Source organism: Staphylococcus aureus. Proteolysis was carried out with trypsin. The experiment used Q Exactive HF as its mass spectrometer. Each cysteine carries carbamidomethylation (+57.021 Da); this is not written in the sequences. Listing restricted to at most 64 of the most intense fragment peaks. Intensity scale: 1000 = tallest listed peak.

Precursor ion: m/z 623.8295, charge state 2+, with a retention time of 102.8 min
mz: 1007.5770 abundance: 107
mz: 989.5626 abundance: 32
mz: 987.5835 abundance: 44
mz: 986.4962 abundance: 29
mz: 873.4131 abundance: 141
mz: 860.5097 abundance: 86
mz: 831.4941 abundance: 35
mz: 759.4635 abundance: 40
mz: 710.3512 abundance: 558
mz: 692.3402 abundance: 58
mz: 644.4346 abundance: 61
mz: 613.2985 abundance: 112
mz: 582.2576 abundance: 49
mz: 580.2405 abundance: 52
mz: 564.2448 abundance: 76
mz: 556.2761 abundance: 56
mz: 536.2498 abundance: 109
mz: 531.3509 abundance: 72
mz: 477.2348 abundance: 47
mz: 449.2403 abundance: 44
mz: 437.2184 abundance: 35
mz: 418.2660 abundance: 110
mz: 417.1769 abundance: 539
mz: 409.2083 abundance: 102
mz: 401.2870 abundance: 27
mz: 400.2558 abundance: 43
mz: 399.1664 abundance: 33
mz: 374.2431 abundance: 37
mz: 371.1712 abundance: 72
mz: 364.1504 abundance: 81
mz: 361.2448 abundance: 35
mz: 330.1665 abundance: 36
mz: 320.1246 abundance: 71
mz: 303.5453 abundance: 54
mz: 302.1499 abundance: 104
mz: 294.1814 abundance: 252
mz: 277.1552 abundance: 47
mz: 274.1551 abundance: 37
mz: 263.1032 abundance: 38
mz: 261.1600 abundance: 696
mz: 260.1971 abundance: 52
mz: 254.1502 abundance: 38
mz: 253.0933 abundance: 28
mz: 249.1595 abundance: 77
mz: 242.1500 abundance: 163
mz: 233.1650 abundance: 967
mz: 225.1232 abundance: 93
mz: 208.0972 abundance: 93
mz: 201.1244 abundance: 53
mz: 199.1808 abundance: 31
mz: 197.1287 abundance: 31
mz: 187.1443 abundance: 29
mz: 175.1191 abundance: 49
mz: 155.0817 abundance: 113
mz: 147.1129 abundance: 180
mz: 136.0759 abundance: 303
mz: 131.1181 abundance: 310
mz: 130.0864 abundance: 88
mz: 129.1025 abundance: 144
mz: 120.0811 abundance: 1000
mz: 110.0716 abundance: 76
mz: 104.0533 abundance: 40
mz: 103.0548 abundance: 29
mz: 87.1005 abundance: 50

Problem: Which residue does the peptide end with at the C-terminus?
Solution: The residue is lysine (K).

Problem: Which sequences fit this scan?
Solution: IFIYPGFDFK (prob. 0.99)

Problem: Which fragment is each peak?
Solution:
- 120.0811: imm F
- 233.1650: a2
- 261.1600: b2
- 710.3512: y6
- 417.1769: internal PGFD
- 136.0759: imm Y
- 294.1814: y2
- 147.1129: y1
- 129.1025: y1-H2O
- 873.4131: y7
- 155.0817: internal PG
- 613.2985: y5
- 302.1499: internal PGF
- 409.2083: y3
- 130.0864: y1-NH3
- 564.2448: internal PGFDF
- 320.1246: internal GFD
- 692.3402: y6-H2O
- 556.2761: y4
- 277.1552: y2-NH3
- 263.1032: internal FD
- 374.2431: b3
- 986.4962: y8

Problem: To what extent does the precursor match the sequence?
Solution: m/z calculated: 623.8290. Resulting error: +0.8 ppm.